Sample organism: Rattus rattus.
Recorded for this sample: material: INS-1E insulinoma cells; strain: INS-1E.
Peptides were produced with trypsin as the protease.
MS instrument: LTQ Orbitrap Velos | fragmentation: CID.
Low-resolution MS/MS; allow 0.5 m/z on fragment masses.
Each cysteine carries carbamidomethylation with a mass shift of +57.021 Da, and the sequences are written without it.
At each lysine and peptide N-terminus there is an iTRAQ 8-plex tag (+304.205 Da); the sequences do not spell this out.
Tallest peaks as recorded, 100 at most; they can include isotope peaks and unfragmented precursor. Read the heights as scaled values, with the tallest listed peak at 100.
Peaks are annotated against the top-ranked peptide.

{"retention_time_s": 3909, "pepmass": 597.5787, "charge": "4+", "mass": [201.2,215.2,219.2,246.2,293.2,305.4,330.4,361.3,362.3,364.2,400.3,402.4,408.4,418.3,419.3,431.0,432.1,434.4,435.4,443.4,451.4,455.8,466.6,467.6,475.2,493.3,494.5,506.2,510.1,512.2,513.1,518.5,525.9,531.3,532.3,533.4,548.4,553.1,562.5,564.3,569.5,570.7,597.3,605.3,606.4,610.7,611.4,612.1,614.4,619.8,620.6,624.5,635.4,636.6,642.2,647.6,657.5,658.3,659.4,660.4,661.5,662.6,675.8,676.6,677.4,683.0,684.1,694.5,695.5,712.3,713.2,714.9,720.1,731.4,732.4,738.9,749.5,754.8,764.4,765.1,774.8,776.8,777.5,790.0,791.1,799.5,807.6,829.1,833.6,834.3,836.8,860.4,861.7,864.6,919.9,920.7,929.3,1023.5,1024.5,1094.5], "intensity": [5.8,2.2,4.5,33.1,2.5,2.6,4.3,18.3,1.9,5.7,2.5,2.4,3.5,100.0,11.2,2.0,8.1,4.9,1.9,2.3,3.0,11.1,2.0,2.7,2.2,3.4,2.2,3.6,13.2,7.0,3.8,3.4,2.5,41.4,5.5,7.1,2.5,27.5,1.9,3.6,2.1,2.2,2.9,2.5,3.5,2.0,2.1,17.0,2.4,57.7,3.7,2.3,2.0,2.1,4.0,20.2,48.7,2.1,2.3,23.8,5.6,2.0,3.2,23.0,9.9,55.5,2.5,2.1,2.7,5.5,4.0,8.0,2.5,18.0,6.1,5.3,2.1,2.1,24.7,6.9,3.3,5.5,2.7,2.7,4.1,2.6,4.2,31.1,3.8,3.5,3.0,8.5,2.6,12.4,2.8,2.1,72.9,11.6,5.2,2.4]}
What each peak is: 246.2 -> y2, 361.3 -> y3, 362.3 -> y3 M+1, 418.3 -> y4, 419.3 -> y4 M+1, 531.3 -> y5, 532.3 -> y5 M+1, 533.4 -> b2, 612.1 -> b6++, 647.6 -> b7++, 659.4 -> b4-H2O, 660.4 -> y6, 661.5 -> y6 M+1, 683.0 -> b8++, 731.4 -> y7, 732.4 -> y7 M+1, 764.4 -> b9++, 799.5 -> y12++, 829.1 -> b10++, 860.4 -> y8, 864.6 -> b11++, 929.3 -> b12++, 1023.5 -> y9, 1024.5 -> y9 M+1, 1094.5 -> y10
Call: EVSGIKAAYEAELGDAR (0.99)
PTMs: only the fixed ones
Molecular formula: C90[13C]14H171N27[15N]2O34
Explained intensity: 56%
Bond coverage: 12 of 16
Source protein: Prelamin-A/C (Lmna, P48679)
Location: 73-89
Precursor neutral mass: 2386.286 Da
Residues the ladder does not order: E1-V2, S3-I5, A16-R17